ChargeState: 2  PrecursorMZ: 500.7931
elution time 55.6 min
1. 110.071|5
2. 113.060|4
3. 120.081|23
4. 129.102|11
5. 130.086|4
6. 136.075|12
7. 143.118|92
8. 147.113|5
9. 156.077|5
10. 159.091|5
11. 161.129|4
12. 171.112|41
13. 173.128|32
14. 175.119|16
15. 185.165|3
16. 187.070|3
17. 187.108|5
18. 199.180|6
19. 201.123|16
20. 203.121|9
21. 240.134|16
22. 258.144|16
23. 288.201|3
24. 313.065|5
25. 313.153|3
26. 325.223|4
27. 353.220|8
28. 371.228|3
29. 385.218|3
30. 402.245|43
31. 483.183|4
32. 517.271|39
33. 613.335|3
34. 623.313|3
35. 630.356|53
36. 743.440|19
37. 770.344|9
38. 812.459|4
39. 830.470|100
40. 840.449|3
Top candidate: AVSLLDGGLR
Certainty: secure
Molecular formula: C43H77N13O14; Precursor error: +0.4 ppm; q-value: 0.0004; Organism: Homo sapiens; Observed mass: 999.572 Da; Termini: one end was not made by the enzyme
Peak identities: 143.118 a2 | 171.112 b2 | 173.128 SL-CO internal | 175.119 y1 | 187.108 VS internal | 201.123 SL internal | 240.134 b3-H2O | 258.144 b3 | 288.201 y2 | 353.220 b4-H2O | 371.228 b4 | 385.218 y4-NH3 | 402.245 y4 | 517.271 y5 | 613.335 y6-NH3 | 630.356 y6 | 743.440 y7 | 812.459 y8-H2O | 830.470 y8

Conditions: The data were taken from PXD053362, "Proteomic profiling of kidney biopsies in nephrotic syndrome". Taxonomy: Homo sapiens. Sample details: material: laser-microdissected kidney biopsy tissue (FFPE); clinical group: idiopathic nephrotic syndrome. Digest: trypsin. Fragmentation: HCD; instrument: Orbitrap Exploris 480.